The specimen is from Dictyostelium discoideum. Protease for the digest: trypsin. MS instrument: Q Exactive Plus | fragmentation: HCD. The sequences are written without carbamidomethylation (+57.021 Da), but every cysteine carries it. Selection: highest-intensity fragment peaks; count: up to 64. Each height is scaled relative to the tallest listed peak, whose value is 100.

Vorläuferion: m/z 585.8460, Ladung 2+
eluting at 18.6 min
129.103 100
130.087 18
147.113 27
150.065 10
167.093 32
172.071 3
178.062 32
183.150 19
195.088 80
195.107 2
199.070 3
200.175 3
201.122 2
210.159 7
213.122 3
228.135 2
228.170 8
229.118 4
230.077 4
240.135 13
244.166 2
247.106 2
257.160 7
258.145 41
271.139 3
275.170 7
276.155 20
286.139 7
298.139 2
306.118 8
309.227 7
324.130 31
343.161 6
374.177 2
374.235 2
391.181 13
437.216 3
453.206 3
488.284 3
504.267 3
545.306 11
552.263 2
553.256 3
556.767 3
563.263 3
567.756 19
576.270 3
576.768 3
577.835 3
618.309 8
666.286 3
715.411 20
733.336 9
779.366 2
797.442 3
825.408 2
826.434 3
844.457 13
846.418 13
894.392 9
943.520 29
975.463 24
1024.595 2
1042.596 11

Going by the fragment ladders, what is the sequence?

The precursor sits at m/z 585.8460 with charge 2+, so the neutral mass is 1169.677 Da.

y series, reading in from the C-terminus, initial value water plus a proton (19.018):
y1 147.113: +128.095 = K
y2 275.170: +128.057 = Q
y3 374.235: +99.065 = V
y4 488.284: +114.049 = N
y5 545.306: +57.022 = G
y7 715.411: +170.105 = a gap consistent with A + V, or G + L/I
y8 844.457: +129.046 = E
y9 943.520: +99.063 = V
y10 1042.596: +99.076 = V
How far from the last y ion to MH+? 128.09 = K

b fragments, read from the N-terminus, starting with one proton (1.007):
b2 228.170: +227.163 = a gap consistent with K + V
b(n) 797.442: +569.272 = a stretch of undetermined residues
Between the last b ion and the whole peptide (MH+ - H2O): 355.23 = a stretch of undetermined residues

Putting the steps together: KVVE[170.105 Da]GNVQK. This is not a full sequence.

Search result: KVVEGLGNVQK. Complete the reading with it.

170.105: GL, 170.106 by calculation
Peptide mass: 1169.677 Da (calculated).

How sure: very high, 99%
Matched peaks:
m/z 147.113: y1
m/z 275.170: y2
m/z 374.235: y3
m/z 488.284: y4
m/z 545.306: y5
m/z 715.411: y7
m/z 844.457: y8
m/z 943.520: y9
m/z 1042.596: y10
m/z 228.170: b2
m/z 257.160: b5(2+)
m/z 797.442: b8
m/z 1024.595: b10
m/z 129.103: y1-18
m/z 130.087: y1-17
m/z 258.145: y2-17
m/z 826.434: y8-18
m/z 210.159: b2-18
m/z 309.227: b3-18
m/z 200.175: a2
m/z 228.135: int GLG
m/z 271.139: int GNV
m/z 286.139: int VEG
Looks chimeric with: GHELDNLDEK, 2+, precursor 585.28. Ions: b2 195.088, y2 276.155, b3 324.130, y3 391.181, b4 437.216, y4 504.267, y5 618.309, b6 666.286, y6 733.336, b7 779.366, y7 846.418, b8 894.392, y8 975.463